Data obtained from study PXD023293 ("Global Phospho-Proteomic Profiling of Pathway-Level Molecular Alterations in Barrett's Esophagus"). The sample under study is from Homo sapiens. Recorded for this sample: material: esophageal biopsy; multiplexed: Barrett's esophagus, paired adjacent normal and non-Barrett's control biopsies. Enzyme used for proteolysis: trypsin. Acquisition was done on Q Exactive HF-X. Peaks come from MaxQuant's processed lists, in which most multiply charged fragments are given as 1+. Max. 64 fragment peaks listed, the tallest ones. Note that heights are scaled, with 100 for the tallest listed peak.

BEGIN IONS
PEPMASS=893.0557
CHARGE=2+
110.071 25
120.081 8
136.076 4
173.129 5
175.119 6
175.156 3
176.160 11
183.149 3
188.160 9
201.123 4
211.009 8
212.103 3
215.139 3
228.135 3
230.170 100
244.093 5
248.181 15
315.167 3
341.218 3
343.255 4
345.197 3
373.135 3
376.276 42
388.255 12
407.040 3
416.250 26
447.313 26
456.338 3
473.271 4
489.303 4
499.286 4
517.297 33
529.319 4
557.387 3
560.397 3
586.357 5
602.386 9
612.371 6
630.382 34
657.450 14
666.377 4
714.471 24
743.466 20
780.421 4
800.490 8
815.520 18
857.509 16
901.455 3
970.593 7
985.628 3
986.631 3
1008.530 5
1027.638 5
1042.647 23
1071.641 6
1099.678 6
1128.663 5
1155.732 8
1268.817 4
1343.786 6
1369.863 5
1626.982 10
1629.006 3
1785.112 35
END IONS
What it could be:
1) [TMT6plex]-WTLIGGITGPIAK[TMT6plex] | 99%
Formula: C79[13C]8H143N17[15N]2O20
Explained intensity: 73%
Specificity: one end was not made by the enzyme
Order not shown by the fragments: none
Fragment ions: whole tag at 230.170 | y1 at 376.276 | prec at 1785.112 | b3 at 630.382 | b2 at 517.297 | b1 at 416.250 | y2 at 447.313 | y5 at 714.471 | y9 at 1042.647 | b4 at 743.466 | y6 at 815.520 | b6 at 857.509 | y4 at 657.450 | a1 at 388.255 | a3 at 602.386 | y10 at 1155.732 | b5 at 800.490 | b7 at 970.593 | b3-H2O at 612.371 | b8 at 1071.641 | b9 at 1128.663 | y12 at 1369.863 | b2-H2O at 499.286 | y11 at 1268.817 | a2 at 489.303 | y8 iso1 at 986.631 | IGG internal at 228.135 | TL internal at 215.139 | LIGG internal at 341.218 | y8 at 985.628 | y3 at 560.397